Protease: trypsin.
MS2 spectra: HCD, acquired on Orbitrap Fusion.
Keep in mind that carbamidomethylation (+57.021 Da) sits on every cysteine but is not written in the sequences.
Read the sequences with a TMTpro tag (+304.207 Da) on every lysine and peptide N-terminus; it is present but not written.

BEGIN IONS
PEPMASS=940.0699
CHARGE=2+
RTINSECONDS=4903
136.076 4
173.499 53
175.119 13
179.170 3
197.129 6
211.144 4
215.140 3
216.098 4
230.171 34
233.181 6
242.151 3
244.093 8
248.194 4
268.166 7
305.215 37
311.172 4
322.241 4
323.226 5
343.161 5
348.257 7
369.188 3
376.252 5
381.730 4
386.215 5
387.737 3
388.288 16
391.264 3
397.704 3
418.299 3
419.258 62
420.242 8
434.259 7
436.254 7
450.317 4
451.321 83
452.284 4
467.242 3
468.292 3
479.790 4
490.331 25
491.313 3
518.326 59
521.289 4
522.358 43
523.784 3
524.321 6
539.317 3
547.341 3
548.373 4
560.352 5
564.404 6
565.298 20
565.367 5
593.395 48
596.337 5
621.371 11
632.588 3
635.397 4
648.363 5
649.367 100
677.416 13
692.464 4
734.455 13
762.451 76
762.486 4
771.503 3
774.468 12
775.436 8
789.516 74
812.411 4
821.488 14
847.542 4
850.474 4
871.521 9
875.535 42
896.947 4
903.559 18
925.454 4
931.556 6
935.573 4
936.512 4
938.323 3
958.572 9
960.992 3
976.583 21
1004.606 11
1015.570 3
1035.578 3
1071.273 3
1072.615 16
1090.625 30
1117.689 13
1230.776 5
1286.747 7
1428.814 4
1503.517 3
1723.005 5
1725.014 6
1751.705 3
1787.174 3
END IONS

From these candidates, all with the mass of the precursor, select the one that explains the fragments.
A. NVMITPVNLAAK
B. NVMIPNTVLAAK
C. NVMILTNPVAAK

It's C: NVMILTNPVAAK.

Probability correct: 0.99
Fragment assignments:
* 197.13 = internal PV
* 215.14 = internal LT
* 216.10 = internal TN
* 242.15 = internal VAA
* 268.17 = internal PVA
* 305.22 = cleaved tag
* 311.17 = internal NPV
* 391.26 = a(1)
* 419.26 = b(1)
* 451.32 = y(1)
* 452.28 = y(6)++
* 490.33 = a(2)
* 518.33 = b(2)
* 522.36 = y(2)
* 593.40 = y(3)
* 621.37 = a(3)
* 649.37 = b(3)
* 692.46 = y(4)
* 734.46 = a(4)
* 762.45 = b(4)
* 789.52 = y(5)
* 847.54 = a(5)
* 875.54 = b(5)
* 903.56 = y(6)
* 931.56 = precursor-NH3++
* 958.57 = b(6)-H2O
* 976.58 = b(6)
* 1004.61 = y(7)
* 1072.62 = b(7)-H2O
* 1090.63 = b(7)
* 1117.69 = y(8)
* 1230.78 = y(9)
* 1286.75 = b(9)
* 1428.81 = b(11)